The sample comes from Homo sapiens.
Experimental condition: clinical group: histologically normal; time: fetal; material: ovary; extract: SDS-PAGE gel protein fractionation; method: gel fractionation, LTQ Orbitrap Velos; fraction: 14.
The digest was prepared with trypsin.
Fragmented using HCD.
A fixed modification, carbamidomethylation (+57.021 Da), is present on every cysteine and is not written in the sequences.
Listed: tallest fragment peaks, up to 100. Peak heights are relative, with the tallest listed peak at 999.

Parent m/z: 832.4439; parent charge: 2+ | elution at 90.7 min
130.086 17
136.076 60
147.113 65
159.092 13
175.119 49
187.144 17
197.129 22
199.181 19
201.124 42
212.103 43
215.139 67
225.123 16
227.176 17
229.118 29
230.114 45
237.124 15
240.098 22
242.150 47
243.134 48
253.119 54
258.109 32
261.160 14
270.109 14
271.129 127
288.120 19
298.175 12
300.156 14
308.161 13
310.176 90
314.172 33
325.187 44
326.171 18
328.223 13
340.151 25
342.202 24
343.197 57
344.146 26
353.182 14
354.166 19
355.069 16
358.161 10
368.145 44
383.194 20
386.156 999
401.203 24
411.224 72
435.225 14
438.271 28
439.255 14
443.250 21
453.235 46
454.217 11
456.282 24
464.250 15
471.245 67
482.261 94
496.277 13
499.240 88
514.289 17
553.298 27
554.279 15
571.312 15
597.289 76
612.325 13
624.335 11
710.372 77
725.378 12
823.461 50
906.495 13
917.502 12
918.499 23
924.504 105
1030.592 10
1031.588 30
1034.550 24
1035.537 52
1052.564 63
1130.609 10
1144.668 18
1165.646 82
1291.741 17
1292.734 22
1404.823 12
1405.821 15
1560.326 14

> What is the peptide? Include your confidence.
  (+42.01)-IDDILQTLLDATYK (99%)

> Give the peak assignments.
b3 at 386.156, b2 at 271.129, y8 at 924.504, y4 at 482.261, y2 at 310.176, b4 at 499.240, y10 at 1165.646, y6 at 710.372, y5 at 597.289, y3 at 411.224, a4 at 471.245, internal TL at 215.139, y1 at 147.113, y9 at 1052.564, immonium Y at 136.076, internal LQT at 343.197, b2-H2O at 253.119, y9-NH3 at 1035.537, y7 at 823.461, a2 at 243.134, internal LQ at 242.150, internal QT at 230.114, b3-H2O at 368.145, internal LQT-H2O at 325.187, internal QT-H2O at 212.103, internal DI-CO at 201.124, internal DI at 229.118, internal DDI at 344.146, internal DIL at 342.202, internal LDAT at 401.203, y9-H2O at 1034.550, internal ILQT at 456.282, internal TL-H2O at 197.129, internal TLLD at 443.250, internal DAT at 288.120, internal IL-CO at 199.181, y1-NH3 at 130.086, internal TL-CO at 187.144, internal IL at 227.176, y4-H2O at 464.250, internal LDA at 300.156, internal DAT-H2O at 270.109, internal TLL at 328.223, y8-H2O at 906.495, b5 at 612.325, a3 at 358.161

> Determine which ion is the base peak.
m/z 386.156 is due to b3, that is, the first 3 residues (IDD), charge 1+.